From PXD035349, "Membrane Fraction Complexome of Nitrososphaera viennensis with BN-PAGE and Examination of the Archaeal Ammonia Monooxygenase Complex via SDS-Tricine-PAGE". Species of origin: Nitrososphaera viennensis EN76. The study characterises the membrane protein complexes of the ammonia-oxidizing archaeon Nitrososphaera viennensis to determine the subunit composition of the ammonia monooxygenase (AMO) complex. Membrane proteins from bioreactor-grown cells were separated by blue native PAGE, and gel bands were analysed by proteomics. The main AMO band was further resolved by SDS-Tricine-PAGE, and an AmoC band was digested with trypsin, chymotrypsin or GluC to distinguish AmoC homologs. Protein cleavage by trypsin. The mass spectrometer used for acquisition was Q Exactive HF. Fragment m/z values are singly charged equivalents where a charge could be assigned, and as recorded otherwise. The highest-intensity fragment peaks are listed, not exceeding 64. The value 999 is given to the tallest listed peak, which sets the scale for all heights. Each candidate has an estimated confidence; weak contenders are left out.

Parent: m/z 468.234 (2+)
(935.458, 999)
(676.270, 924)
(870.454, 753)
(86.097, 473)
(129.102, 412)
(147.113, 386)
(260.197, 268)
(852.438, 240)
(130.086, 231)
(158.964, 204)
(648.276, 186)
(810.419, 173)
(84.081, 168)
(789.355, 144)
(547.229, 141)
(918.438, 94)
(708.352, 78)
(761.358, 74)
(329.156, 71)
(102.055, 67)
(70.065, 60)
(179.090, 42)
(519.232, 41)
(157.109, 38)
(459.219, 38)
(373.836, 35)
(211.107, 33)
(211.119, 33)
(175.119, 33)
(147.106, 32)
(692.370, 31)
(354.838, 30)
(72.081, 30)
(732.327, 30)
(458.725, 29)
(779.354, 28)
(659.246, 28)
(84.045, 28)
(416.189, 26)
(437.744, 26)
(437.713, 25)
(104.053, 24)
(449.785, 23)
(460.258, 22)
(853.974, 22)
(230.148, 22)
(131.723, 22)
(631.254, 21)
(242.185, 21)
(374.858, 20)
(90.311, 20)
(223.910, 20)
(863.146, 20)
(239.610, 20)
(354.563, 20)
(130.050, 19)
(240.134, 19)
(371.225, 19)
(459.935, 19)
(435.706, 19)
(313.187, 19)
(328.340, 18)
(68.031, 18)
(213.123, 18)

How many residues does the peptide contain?
It has 8 residues.

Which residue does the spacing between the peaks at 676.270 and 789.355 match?
The two peaks differ by 113.085; this matches leucine or isoleucine (L/I), residue mass 113.084.

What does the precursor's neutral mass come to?
934.453 Da = 2 × (m/z − 1.00728).

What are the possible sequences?
RGDSMEIK (0.99)

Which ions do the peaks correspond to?
- precursor, 935.46
- b6, 676.27
- immonium L/I, 86.10
- y1-H2O, 129.10
- y1, 147.11
- y2, 260.20
- y1-NH3, 130.09
- a6, 648.28
- immonium K-NH3, 84.08
- b7, 789.36
- b5, 547.23
- a7, 761.36
- b3, 329.16
- immonium E, 102.06
- a5, 519.23
- y7, 779.35
- b6-NH3, 659.25
- immonium E-H2O, 84.05
- b4, 416.19
- immonium M, 104.05
- y2-H2O, 242.19
- y3-H2O, 371.23

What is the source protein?
Putative streptogramin lyase (NVIE_003330, A0A060HCR5), residues 453 to 460.